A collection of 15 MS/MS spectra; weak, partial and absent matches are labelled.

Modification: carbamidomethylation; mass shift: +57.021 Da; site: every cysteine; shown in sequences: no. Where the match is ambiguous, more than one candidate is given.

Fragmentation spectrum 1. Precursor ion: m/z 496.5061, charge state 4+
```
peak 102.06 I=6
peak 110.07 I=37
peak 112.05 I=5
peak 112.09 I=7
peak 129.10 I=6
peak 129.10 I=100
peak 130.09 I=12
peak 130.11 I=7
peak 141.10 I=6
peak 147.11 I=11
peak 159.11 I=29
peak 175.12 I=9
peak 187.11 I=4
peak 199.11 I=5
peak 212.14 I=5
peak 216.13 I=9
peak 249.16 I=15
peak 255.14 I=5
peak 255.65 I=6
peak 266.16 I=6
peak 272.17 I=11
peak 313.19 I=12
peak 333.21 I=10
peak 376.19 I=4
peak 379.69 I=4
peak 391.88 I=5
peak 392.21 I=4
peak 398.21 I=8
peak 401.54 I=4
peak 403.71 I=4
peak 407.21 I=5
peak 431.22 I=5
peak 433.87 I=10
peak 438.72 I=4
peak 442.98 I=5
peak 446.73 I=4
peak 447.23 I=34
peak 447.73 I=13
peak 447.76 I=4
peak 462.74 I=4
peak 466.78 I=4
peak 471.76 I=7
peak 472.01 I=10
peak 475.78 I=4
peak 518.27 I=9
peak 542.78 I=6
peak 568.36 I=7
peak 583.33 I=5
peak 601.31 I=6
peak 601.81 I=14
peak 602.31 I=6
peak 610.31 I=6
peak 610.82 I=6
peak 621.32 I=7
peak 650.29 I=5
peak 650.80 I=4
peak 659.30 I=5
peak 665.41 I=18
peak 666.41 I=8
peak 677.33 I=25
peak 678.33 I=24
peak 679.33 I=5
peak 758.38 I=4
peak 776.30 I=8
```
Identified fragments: none
Plausible peptides: unidentified

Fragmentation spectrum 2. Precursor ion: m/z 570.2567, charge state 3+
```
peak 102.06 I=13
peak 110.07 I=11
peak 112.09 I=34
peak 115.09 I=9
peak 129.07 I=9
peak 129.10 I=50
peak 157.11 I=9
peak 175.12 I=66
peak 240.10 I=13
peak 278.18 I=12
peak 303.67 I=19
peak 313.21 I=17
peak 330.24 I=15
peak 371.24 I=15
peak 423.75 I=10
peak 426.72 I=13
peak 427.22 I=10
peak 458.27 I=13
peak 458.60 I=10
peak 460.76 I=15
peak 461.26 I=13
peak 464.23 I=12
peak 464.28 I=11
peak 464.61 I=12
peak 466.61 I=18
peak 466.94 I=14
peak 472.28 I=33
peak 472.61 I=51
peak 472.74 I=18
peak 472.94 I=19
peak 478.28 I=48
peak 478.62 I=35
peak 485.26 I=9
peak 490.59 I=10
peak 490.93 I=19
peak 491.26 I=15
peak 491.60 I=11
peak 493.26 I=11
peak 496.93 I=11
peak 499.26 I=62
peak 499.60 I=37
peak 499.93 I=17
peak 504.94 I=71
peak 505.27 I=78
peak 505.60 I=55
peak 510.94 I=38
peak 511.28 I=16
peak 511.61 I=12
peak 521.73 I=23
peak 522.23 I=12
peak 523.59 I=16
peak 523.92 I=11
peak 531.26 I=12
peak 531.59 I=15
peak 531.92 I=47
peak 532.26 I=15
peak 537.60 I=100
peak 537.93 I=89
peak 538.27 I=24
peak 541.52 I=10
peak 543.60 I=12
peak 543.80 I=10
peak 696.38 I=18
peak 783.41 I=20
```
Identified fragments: none
Plausible peptides: none found

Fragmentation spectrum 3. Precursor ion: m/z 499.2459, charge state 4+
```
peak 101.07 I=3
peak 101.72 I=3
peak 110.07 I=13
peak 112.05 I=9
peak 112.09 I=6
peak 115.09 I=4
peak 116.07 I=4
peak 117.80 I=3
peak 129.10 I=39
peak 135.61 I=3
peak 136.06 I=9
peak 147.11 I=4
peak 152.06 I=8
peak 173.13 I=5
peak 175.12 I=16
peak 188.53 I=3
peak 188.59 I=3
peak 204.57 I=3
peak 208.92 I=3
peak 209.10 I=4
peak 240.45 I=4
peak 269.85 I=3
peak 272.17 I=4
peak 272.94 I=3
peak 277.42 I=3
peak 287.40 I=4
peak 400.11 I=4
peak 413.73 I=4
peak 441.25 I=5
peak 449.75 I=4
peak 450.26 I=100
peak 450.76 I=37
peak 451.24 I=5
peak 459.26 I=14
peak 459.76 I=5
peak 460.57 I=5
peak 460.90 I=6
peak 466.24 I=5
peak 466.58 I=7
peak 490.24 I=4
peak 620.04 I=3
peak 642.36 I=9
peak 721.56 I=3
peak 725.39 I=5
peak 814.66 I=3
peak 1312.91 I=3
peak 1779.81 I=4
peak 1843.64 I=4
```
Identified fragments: none
Plausible peptides: not identified

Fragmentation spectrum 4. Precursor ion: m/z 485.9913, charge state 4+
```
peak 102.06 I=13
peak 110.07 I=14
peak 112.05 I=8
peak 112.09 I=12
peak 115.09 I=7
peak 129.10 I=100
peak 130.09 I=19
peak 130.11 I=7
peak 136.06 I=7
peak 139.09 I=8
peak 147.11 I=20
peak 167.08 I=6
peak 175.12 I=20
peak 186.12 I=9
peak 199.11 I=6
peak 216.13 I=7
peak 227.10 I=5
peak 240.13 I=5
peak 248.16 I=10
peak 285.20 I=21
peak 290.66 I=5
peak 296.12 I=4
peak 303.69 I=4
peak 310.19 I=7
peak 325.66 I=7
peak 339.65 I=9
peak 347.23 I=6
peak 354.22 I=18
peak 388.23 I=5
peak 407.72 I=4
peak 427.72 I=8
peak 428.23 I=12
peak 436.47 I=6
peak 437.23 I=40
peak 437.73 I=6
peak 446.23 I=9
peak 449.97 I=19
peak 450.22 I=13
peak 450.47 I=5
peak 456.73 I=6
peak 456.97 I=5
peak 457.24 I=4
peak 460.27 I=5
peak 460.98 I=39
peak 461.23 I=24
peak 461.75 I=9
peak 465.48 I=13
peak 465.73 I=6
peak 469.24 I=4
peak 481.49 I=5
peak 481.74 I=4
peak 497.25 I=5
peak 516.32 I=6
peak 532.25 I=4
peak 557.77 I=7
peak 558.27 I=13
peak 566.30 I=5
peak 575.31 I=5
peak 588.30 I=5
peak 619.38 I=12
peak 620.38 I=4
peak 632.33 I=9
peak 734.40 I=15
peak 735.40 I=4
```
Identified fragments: none
Plausible peptides: none found

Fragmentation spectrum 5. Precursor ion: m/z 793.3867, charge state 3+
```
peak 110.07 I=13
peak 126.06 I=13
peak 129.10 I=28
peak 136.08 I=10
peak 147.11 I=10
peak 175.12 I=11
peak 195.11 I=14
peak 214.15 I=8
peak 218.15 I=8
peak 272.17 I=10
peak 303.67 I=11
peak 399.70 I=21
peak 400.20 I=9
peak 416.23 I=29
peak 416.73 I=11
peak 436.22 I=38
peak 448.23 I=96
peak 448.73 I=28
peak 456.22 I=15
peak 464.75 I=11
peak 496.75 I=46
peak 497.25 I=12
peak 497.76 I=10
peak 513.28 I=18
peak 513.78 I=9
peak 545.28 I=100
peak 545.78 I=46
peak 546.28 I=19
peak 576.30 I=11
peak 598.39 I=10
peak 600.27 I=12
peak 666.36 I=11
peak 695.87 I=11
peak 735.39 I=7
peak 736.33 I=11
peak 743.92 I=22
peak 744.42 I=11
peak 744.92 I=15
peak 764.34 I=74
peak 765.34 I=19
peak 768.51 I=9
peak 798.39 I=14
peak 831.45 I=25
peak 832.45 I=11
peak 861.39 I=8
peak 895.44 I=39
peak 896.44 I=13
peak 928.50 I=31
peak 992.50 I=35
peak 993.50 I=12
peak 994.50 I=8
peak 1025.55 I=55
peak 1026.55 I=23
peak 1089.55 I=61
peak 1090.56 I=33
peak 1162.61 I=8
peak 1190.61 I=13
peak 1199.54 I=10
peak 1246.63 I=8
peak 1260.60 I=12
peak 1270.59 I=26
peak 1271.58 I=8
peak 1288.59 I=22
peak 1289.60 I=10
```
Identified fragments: none
Plausible peptides: unassigned

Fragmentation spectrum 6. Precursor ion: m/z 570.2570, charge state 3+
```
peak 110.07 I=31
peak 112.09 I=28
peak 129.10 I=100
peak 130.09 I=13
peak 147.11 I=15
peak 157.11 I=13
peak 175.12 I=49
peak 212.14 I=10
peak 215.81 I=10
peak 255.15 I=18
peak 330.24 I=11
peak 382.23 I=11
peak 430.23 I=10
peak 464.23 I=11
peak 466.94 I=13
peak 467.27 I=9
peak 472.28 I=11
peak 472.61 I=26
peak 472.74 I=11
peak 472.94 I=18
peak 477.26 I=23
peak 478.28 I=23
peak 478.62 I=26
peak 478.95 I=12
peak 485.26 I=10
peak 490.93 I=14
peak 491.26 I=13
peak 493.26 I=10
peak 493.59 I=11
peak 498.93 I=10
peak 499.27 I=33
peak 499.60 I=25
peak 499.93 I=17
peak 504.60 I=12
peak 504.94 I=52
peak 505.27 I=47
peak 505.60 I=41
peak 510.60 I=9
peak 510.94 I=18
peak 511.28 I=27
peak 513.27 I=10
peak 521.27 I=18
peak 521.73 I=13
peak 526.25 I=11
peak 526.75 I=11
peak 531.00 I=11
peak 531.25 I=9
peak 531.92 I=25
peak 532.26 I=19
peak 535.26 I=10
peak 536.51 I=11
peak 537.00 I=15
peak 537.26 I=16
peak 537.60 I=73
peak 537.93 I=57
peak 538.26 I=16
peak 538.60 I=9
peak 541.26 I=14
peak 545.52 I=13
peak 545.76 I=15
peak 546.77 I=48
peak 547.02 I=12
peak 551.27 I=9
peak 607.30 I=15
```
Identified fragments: none
Plausible peptides: none found

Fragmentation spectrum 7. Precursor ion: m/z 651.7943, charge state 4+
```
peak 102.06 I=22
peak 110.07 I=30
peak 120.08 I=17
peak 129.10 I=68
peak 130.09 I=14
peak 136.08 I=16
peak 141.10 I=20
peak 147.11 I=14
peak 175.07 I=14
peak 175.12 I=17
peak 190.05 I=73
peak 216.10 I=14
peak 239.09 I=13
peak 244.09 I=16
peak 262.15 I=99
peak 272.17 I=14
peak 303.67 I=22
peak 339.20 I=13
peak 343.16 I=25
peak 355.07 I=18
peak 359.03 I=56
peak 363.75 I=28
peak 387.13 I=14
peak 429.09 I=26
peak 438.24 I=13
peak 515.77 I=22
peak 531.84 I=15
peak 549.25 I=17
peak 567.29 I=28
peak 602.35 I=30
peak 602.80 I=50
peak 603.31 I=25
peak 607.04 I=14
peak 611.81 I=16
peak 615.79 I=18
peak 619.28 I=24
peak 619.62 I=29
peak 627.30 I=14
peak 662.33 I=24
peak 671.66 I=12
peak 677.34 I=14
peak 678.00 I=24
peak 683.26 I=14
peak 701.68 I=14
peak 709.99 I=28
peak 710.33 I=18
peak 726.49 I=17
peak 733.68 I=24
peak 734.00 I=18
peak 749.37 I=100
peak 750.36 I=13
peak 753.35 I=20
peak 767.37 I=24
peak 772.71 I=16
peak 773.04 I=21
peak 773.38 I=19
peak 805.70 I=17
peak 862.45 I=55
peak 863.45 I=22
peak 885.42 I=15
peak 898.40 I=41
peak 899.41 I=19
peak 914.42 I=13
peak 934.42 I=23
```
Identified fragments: none
Plausible peptides: unidentified

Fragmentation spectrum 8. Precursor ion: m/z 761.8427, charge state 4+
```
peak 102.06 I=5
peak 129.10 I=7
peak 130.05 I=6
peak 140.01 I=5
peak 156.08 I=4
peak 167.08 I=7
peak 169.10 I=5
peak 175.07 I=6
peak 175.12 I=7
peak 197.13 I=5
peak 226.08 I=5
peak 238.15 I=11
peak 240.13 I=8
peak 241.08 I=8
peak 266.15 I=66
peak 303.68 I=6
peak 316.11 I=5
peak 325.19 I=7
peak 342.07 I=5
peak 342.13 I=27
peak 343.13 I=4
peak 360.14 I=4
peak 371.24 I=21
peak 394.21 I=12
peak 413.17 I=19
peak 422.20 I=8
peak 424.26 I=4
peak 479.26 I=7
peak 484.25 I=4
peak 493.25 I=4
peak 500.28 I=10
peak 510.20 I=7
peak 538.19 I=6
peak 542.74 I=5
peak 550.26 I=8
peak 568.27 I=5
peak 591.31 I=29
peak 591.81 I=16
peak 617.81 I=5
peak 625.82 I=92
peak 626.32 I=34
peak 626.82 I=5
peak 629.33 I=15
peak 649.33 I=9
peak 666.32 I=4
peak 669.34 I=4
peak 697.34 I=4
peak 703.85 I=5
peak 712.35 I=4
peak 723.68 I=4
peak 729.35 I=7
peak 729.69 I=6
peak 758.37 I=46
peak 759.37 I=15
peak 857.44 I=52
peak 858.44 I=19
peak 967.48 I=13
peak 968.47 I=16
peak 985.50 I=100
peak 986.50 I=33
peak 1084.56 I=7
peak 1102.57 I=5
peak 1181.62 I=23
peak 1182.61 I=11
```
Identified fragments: none
Plausible peptides: unidentified

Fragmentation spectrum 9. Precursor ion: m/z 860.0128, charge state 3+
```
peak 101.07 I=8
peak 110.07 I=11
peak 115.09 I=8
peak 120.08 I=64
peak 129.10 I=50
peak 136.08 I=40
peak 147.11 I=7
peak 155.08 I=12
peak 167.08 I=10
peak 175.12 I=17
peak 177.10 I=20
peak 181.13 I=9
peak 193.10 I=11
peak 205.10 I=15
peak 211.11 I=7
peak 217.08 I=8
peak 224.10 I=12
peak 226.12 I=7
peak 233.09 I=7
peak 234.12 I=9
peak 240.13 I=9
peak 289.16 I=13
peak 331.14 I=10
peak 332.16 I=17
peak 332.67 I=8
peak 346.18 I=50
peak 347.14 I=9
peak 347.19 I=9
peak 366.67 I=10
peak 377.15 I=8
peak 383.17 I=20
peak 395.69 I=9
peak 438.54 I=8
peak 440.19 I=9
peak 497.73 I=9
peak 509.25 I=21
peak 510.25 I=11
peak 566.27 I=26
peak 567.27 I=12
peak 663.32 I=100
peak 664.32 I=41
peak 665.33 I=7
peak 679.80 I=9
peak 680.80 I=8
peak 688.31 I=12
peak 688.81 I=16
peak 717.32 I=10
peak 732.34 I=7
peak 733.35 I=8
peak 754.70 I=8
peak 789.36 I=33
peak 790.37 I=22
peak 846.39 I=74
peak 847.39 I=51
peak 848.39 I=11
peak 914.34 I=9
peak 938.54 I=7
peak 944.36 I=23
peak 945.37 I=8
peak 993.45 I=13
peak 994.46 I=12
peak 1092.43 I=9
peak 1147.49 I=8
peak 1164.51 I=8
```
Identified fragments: none
Plausible peptides: not identified

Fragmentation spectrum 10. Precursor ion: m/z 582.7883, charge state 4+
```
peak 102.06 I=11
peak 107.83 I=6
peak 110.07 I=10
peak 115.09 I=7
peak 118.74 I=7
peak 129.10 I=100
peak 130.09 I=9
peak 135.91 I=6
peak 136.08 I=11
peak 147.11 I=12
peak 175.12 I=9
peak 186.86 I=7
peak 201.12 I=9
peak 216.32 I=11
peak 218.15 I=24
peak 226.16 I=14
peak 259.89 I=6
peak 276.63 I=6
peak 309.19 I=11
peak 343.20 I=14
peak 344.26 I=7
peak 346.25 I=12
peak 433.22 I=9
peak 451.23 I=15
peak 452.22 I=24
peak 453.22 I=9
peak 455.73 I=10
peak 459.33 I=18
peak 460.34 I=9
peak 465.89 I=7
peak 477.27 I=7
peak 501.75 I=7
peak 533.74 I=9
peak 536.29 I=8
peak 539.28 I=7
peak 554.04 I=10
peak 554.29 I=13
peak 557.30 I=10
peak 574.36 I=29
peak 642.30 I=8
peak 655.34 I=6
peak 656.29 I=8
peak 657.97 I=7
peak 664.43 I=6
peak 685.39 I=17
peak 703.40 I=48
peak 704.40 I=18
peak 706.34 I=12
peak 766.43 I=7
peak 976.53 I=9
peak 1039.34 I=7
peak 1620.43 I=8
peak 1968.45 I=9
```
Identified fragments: none
Plausible peptides: unknown

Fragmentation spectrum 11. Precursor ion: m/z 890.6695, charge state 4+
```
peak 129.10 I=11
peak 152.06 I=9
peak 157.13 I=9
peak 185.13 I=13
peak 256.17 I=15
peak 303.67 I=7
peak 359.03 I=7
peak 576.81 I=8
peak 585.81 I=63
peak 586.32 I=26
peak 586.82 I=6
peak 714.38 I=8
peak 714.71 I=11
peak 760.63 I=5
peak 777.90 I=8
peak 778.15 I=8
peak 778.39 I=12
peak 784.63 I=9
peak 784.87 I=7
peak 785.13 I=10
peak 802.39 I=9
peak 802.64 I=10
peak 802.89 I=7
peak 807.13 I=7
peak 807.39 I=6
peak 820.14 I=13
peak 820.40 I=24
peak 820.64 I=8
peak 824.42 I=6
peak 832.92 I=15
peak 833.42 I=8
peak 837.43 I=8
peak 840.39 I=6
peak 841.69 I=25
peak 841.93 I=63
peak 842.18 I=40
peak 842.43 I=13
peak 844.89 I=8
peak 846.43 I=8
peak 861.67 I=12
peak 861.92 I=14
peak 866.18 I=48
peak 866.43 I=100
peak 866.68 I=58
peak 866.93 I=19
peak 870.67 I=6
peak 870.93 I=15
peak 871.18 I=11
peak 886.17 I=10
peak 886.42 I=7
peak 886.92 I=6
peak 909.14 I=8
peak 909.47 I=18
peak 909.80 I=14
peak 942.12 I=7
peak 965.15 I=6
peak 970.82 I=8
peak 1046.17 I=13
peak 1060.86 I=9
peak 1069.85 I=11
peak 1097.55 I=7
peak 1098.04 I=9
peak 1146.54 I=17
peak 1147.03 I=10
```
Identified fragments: none
Plausible peptides: no peptide assigned

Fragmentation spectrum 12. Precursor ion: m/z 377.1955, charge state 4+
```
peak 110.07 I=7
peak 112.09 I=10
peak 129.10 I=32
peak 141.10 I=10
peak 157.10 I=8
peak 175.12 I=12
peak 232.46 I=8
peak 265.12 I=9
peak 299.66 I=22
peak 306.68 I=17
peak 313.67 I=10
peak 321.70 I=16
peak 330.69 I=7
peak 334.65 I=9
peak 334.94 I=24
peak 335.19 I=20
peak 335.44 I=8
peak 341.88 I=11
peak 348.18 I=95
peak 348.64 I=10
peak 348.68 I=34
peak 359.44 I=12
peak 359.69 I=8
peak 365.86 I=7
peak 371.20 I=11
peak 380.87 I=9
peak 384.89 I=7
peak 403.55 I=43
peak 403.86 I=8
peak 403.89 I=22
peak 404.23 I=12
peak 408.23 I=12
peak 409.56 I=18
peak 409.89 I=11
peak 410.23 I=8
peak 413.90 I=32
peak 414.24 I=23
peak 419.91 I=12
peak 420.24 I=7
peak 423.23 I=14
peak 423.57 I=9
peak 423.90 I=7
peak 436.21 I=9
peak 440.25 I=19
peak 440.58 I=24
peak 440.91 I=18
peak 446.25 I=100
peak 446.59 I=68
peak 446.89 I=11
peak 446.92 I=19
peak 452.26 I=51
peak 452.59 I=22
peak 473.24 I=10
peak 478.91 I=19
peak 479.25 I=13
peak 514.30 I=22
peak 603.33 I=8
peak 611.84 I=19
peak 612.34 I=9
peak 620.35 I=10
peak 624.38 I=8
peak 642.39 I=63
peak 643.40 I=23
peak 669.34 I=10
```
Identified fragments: none
Plausible peptides: not identified

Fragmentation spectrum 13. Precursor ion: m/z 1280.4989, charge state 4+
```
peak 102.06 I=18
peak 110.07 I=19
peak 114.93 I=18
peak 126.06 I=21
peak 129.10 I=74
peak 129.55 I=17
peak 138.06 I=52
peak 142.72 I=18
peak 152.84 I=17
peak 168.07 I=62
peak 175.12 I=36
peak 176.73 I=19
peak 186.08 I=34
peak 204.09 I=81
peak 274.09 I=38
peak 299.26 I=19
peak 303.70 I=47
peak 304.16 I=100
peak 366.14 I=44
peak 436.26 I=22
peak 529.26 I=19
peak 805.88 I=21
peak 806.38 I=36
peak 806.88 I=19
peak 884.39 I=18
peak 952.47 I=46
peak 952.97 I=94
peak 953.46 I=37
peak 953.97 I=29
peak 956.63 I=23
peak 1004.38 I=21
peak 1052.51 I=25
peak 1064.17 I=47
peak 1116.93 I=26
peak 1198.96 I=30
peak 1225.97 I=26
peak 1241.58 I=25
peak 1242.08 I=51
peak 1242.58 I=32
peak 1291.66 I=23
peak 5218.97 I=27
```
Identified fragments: none
Plausible peptides: unknown

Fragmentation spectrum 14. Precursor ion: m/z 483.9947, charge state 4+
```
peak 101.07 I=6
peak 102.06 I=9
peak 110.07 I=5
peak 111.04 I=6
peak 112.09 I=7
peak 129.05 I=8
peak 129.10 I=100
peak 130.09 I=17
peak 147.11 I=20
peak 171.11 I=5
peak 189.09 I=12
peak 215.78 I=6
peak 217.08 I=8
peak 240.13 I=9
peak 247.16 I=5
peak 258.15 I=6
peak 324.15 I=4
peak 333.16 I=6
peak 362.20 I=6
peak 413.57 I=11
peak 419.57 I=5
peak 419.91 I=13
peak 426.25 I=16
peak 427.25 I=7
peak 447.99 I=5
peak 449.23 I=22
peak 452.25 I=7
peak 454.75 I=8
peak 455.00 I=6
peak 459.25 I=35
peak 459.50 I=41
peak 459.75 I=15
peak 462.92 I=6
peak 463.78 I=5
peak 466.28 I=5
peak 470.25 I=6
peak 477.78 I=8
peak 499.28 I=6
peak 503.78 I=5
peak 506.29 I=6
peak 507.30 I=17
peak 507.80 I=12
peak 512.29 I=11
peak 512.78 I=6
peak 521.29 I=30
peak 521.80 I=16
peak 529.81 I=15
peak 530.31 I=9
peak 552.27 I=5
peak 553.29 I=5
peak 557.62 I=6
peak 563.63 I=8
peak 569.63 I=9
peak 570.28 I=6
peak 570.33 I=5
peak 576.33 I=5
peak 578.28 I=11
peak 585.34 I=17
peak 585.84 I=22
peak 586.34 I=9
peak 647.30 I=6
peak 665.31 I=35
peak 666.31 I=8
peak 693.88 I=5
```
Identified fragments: none
Plausible peptides: not identified

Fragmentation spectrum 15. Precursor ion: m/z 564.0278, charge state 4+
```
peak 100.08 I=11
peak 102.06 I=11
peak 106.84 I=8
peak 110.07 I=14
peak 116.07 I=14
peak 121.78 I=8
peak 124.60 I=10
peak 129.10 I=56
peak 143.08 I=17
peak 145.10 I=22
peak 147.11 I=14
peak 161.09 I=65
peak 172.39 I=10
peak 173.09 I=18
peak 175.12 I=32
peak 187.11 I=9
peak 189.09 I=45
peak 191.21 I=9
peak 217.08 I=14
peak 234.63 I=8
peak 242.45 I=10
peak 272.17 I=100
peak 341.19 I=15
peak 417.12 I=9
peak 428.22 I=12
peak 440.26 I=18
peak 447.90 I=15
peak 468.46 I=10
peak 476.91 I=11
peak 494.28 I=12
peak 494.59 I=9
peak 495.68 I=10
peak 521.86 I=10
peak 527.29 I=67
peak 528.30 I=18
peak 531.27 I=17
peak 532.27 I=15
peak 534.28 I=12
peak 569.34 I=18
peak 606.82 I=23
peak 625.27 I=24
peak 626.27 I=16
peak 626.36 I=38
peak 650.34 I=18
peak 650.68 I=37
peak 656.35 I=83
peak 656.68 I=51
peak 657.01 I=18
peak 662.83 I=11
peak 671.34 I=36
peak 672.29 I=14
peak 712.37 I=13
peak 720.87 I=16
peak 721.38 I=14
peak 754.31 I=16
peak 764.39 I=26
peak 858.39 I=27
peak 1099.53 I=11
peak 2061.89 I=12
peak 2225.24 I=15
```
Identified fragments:
y1 +R: 175.12
y2 +P: 272.17
y15(2+): 764.39
b2(2+) +KK: 129.10
b12(3+): 447.90
b14(3+) +GS: 495.68
y3-98: 341.19
y4-98: 428.22
y11-98(2+): 494.28
y11-18(2+): 534.28
b4-17: 440.26
y7-98 or b12(2+): 671.34
Plausible peptides:
- KKAELRALEEGDGSVSGSS(ph)PR, highly likely, 85%
- KKAELRALEEGDGSVS(ph)GSSPR, less likely, 5%
- KKAELRALEEGDGSVSGS(ph)SPR, less likely, 5%
The site of the modification is ambiguous.
Formula: C89H154N29O37P
Precursor mass error: +1.0 ppm
Protein match: Formin-binding protein 4 (FNBP4, Q8N3X1)
Taxon: Homo sapiens
Order taken from the database: A3-R6, A7-D12, G13-S14, V15-S19

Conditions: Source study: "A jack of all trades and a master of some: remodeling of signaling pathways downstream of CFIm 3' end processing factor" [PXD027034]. The origin of the sample is Homo sapiens. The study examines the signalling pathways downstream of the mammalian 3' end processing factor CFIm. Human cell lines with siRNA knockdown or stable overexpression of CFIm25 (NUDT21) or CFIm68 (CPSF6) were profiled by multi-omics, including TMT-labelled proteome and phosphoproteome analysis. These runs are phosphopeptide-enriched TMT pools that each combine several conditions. MS used: Q Exactive HF. Fragments were measured at unit resolution, so match them within 0.5 m/z.